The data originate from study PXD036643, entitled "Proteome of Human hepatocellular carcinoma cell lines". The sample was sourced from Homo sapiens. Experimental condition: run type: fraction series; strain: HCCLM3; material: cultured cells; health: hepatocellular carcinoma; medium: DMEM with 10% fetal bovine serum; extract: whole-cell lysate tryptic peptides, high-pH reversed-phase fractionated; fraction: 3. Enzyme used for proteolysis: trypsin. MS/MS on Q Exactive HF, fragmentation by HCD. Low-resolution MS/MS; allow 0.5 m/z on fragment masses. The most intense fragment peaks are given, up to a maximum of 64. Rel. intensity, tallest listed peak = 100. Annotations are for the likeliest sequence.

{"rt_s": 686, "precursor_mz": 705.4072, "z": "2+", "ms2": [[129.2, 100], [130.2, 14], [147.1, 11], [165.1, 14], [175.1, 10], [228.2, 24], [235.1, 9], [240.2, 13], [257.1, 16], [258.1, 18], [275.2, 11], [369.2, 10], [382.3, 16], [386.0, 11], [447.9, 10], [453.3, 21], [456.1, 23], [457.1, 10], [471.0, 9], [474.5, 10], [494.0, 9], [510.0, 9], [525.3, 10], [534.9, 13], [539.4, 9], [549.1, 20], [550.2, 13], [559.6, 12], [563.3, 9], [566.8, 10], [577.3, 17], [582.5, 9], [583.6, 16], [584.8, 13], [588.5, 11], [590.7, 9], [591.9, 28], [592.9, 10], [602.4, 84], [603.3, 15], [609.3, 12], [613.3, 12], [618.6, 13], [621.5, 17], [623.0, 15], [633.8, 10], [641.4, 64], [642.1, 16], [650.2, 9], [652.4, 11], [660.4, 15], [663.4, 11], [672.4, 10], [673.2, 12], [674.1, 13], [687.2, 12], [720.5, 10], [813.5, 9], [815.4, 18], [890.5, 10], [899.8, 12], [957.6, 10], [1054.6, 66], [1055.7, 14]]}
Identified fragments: 147.1 -> y1 | 602.4 -> y6 | 815.4 -> y9 | 957.6 -> y11 | 1054.6 -> y12 | 591.9 -> y13++ | 228.2 -> b2 | 453.3 -> b4 | 129.2 -> y1-H2O | 577.3 -> b6-H2O | 603.3 -> y6 isotope | 1055.7 -> y12 isotope
Sequence: VKKPAAAAAPGTAEK
Probability: 0.99
Molecular formula: C62H108N18O19
Calculated mass: 1408.8038 Da
Error: -2.8 ppm
Bonds covered: 6 of 14
Source protein: Serpin H1 (SERPINH1, P50454)
Position in protein: 21-35
Protein's organism: Homo sapiens
Neutral mass: 1408.800 Da
Residues the ladder does not order: V1-K2, P10-E14